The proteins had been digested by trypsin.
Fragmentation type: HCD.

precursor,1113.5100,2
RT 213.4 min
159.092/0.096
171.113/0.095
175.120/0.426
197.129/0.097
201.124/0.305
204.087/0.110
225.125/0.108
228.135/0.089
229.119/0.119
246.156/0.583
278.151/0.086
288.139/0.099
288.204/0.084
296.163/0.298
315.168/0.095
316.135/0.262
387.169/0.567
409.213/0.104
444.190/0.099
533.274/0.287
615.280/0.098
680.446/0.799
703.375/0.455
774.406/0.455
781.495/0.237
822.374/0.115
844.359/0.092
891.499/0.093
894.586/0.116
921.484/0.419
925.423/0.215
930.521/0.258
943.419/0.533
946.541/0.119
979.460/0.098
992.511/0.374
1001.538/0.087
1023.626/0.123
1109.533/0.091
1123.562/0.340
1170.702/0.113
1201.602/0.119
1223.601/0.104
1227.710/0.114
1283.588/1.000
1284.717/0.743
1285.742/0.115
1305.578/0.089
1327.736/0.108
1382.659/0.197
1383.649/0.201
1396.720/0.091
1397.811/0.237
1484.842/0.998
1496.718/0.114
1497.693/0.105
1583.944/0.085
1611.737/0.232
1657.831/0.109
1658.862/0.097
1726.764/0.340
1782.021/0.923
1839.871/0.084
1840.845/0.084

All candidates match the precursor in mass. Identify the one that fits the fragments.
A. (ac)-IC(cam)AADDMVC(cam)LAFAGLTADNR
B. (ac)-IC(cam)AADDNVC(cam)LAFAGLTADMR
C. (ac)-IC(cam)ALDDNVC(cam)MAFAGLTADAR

C, which is (ac)-IC(cam)ALDDNVC(cam)MAFAGLTADAR. A count of matched b and y ions gives 4 for A, 4 for B and 19 for C.

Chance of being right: 99%
Fragment matches:
- 171.113: GL internal
- 175.120: y(1)
- 201.124: LD-CO internal
- 229.119: LD internal
- 246.156: y(2)
- 288.139: a(2)
- 316.135: b(2)
- 387.169: b(3)
- 533.274: y(5)
- 615.280: b(5)
- 703.375: y(7)
- 774.406: y(8)
- 844.359: b(7)
- 921.484: y(9)
- 925.423: b(8)-H2O
- 943.419: b(8)
- 992.511: y(10)
- 1123.562: y(11)
- 1283.588: y(12)
- 1382.659: y(13)
- 1496.718: y(14)
- 1611.737: y(15)
- 1726.764: y(16)
- 1839.871: y(17)